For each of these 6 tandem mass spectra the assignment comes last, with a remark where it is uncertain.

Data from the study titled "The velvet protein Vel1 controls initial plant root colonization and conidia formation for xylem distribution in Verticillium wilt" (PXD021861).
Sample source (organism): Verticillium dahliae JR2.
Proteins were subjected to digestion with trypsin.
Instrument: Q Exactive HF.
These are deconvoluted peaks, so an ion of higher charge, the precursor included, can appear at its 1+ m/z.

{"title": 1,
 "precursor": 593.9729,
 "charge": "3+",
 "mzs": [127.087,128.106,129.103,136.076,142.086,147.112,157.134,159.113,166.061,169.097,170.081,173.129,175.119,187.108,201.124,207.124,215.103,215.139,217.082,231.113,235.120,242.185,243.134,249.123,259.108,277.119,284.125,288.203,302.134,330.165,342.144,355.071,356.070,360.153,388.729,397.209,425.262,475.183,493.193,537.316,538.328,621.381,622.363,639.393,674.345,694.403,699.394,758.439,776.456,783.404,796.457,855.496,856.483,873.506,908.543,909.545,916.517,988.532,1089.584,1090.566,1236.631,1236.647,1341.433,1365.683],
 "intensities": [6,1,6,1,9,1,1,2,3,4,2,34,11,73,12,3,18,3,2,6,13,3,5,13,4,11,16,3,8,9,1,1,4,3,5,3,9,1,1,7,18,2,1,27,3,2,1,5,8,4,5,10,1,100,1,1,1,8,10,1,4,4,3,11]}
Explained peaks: y1 175.119, y2 288.203, y3 425.262, y5 639.393, y6 776.456, y6++ 388.729, y7 873.506, y8 988.532, y9 1089.584, y10 1236.647, y11 1365.683, y13++ 783.404, b2 215.103, b3 302.134, y5-H2O 621.381, y5-NH3 622.363, y6-H2O 758.439, y7-H2O 855.496, y7-NH3 856.483, y11-H2O++ 674.345, b3-H2O 284.125, b4-H2O 397.209, a2 187.108, internal SI-CO 173.129, internal SI 201.124, internal PH-CO 207.124, internal TL 215.139, internal TD 217.082, internal FT-H2O 231.113, internal PH 235.120, internal IE 243.134, internal FT 249.123, internal EF-H2O 259.108, internal EF 277.119, internal SIE 330.165, internal EFTD 493.193, internal PHTLHI 699.394
Leading candidate: DVSIEFTDPHTLHIR
Confidence: 99%
Observed mass: 1778.897 Da

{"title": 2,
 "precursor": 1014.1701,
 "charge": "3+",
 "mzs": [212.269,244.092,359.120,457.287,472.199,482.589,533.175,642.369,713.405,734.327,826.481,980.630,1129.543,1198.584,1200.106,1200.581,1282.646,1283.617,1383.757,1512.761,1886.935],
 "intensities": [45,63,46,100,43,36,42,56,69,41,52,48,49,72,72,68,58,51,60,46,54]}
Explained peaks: y4 457.287, y6 642.369, y7 713.405, y8 826.481, y12 1383.757, y13 1512.761, y16 1886.935, y21++ 1200.106, b5 472.199, b13 1282.646, internal EN 244.092
Leading candidate: GDIDAGIGLENVQM(+15.99)VELEEWLAGQGRPK
Confidence: 90%
Observed mass: 3039.488 Da

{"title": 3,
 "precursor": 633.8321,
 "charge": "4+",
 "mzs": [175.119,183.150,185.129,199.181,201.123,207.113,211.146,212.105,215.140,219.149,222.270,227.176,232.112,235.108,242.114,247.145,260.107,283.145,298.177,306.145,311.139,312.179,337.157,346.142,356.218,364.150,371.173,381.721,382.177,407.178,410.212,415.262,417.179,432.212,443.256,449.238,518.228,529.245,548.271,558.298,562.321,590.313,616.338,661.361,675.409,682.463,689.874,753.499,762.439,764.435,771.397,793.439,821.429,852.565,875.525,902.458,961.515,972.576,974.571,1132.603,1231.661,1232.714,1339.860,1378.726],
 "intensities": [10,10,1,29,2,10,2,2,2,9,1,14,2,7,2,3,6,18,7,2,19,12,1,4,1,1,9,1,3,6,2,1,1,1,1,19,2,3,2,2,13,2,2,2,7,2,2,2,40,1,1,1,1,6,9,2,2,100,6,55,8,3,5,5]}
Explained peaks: y1 175.119, y2 312.179, y3 449.238, y4 562.321, y5 675.409, y6 762.439, y6++ 381.721, y7 875.525, y8 972.576, y9 1132.603, y10 1231.661, y10++ 616.338, y11 1378.726, y11++ 689.874, y12++ 771.397, b2 227.176, b3 356.218, b4 443.256, b5 590.313, b6 661.361, y3-NH3 432.212, y9-NH3++ 558.298, b9-H2O 902.458, a2 199.181, internal PI-CO 183.150, internal IS 201.123, internal SF-CO 207.113, internal PI 211.146, internal FV-CO 219.149, internal VC(+57.02)-CO 232.112, internal SF 235.108, internal FV 247.145, internal VC(+57.02) 260.107, internal YF-CO 283.145, internal PIS 298.177, internal SFA 306.145, internal YF 311.139, internal ESF-H2O 346.142, internal ESF 364.150, internal C(+57.02)PI 371.173, internal AYF 382.177, internal FVC(+57.02) 407.178
Leading candidate: LLESFATGTAYFVC(+57.02)PISLIHHR
Confidence: 99%
Observed mass: 2531.299 Da

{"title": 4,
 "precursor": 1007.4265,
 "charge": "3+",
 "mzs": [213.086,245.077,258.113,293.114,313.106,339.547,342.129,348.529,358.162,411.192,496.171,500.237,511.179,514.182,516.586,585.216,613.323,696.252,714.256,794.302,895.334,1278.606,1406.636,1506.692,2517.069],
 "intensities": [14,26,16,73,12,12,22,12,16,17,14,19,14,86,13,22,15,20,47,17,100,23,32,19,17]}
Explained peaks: y8 895.334, b2 245.077, b3 358.162, b5 500.237, b6 613.323, b12 1406.636, y2-H2O 293.114, b4-H2O 411.192, internal PD 213.086, internal EPD 342.129, internal PDEGD 514.182, internal PDEGDA 585.216
Leading candidate: EDLAALEKDYEEVAADSFEPDEGDAEY
Confidence: 60%
Other contenders: none of these (prob. 40%)
Observed mass: 3019.258 Da

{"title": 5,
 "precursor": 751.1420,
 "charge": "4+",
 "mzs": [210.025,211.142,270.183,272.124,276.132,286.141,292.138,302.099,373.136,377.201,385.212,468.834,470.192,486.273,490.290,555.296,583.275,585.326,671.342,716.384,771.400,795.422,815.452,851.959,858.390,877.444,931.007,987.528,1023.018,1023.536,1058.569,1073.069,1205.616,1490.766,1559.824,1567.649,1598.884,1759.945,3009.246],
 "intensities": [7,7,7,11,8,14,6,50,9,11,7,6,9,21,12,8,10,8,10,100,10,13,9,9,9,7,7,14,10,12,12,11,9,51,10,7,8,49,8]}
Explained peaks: y3 377.201, y4 490.290, y6 716.384, y7 815.452, y9 1058.569, y13 1490.766, y14++ 795.422, y15++ 851.959, y16 1759.945, y18++ 987.528, b3 302.099, b4 373.136, b5 470.192, b6 583.275, b8 858.390, internal PI 211.142, internal VGL 270.183, internal DVG 272.124, internal FQ 276.132, internal VAD 286.141, internal PIFQ 486.273
Leading candidate: DADAPIFQVADVGLVGDLFDKVPELTEK
Confidence: 99%
Observed mass: 3000.539 Da

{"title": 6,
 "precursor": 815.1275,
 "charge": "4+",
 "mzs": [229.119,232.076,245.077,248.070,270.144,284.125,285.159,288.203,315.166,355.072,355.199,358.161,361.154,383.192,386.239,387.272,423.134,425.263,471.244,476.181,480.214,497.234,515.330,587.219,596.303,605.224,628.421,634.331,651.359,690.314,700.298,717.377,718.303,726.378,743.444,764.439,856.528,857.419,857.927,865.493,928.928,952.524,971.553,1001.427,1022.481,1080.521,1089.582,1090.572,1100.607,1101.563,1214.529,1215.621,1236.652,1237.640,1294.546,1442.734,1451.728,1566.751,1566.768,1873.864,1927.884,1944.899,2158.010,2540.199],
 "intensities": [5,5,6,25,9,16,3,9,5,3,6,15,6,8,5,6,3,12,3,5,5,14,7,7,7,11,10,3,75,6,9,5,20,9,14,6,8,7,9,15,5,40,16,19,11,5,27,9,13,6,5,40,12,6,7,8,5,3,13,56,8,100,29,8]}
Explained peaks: y2 288.203, y3 425.263, y5 651.359, y6 764.439, y7 865.493, y8 952.524, y9 1089.582, y10 1236.652, y12 1451.728, y12++ 726.378, y13 1566.768, y14++ 857.419, y15 1873.864, y16 1944.899, y17++ 1022.481, y18 2158.010, y22 2540.199, b2 248.070, b3 361.154, b4 476.181, b5 605.224, b6 718.303, b9 1001.427, b11 1214.529, y5-NH3 634.331, y12-H2O++ 717.377, y15-NH3++ 928.928, y16-NH3 1927.884, b5-H2O 587.219, b6-H2O 700.298, a6 690.314, internal ID 229.119, internal AC(+57.02) 232.076, internal DE 245.077, internal PDA 284.125, internal IDE 358.161, internal PDAV 383.192, internal C(+57.02)FD 423.134, internal IDEL 471.244, internal PDAVN 497.234, internal PDAVNV 596.303, y14++ isotope 857.927
Leading candidate: SC(+57.02)IDELPDAVNVAC(+57.02)FDSQFHSTIPEHIR
Confidence: 99%
Observed mass: 3256.481 Da